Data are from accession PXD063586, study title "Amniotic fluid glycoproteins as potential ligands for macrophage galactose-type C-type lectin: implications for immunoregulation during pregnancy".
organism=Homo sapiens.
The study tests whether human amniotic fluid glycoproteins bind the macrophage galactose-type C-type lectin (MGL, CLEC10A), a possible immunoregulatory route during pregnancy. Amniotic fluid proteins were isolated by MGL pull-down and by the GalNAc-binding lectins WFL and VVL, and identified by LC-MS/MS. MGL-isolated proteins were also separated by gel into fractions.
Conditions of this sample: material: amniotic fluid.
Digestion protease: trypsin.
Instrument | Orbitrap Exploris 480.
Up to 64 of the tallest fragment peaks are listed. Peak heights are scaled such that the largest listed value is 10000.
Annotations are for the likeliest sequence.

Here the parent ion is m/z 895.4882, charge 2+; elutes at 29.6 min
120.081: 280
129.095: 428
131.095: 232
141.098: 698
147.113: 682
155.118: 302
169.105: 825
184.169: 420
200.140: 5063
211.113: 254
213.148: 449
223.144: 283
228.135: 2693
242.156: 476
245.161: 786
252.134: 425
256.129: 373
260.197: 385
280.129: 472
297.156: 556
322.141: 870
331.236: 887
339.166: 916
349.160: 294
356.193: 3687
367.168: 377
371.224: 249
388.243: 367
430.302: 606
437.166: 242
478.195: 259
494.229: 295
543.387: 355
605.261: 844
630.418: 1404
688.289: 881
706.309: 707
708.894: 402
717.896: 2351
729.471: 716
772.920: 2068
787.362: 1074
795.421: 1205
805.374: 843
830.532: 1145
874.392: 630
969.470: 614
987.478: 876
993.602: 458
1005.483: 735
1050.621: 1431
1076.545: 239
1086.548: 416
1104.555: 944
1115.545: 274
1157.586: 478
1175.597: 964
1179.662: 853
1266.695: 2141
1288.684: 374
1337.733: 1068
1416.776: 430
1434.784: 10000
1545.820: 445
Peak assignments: 147.11: y1 | 260.20: y2 | 331.24: y3 | 430.30: y4 | 543.39: y5 | 630.42: y6 | 830.53: y8 | 993.60: y9 | 1179.66: y10 | 1266.70: y11 | 1337.73: y12 | 1434.78: y13 | 717.90: y13^2 | 228.14: b2 | 356.19: b3 | 1416.78: y13-H2O | 708.89: y13-H2O^2 | 1545.82: y14-NH3 | 772.92: y14-H2O^2 | 339.17: b3-NH3 | 200.14: a2 | 256.13: PAS internal | 297.16: QPA internal | 437.17: SE(cam)Y internal | 605.26: PASE(cam)Y internal | 706.31: PASE(cam)YT internal
Matches:
* NLQPASE(cam)YTVSLVAIK | 0.70
Observed mass: 1788.962 Da